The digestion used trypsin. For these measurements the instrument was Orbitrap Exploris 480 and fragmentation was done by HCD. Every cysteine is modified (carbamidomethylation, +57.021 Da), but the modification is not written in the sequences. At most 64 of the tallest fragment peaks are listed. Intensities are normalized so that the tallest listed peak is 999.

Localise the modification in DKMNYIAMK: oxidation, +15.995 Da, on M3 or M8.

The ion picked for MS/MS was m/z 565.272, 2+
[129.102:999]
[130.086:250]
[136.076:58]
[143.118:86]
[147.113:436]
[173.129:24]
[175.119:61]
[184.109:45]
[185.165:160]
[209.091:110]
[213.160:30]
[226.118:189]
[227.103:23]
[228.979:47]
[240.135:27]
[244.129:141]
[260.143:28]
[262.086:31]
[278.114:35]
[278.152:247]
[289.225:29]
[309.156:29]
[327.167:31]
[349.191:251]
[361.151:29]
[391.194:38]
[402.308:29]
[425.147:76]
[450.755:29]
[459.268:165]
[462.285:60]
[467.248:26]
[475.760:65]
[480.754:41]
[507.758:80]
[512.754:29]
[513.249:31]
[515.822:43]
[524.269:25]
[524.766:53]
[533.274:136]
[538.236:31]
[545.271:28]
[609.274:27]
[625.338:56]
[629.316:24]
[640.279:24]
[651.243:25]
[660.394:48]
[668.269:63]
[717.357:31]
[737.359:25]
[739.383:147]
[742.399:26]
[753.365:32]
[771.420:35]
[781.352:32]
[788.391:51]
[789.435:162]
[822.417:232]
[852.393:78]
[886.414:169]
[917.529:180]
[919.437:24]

Compatible with y2 at 278.152, y3 at 349.191 and y6 at 739.383: M3. Not compatible: M8. The modification is located at M3, i.e. DKM[Oxidation]NYIAMK.

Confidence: 99%
Peak annotations: 129.102 y1-H2O, 147.113 y1, 349.191 y3, 130.086 y1-NH3, 278.152 y2, 822.417 y7-CH4SO, 226.118 b2-H2O, 886.414 y7, 739.383 y6, 244.129 b2, 533.274 p-CH4SO++, 507.758 y8++, 852.393 b7, 425.147 int. M[Oxidation]NY, 475.760 y8-CH4SO++, 668.269 b5, 136.076 immonium Y, 625.338 y5, 788.391 b7-CH4SO, 781.352 b6, 753.365 a6, 717.357 b6-CH4SO, 327.167 b3-CH4SO, 538.236 int. M[Oxidation]NYI, 260.143 y2-H2O, 651.243 b5-NH3, 919.437 b8-CH4SO, 640.279 a5, 227.103 b2-NH3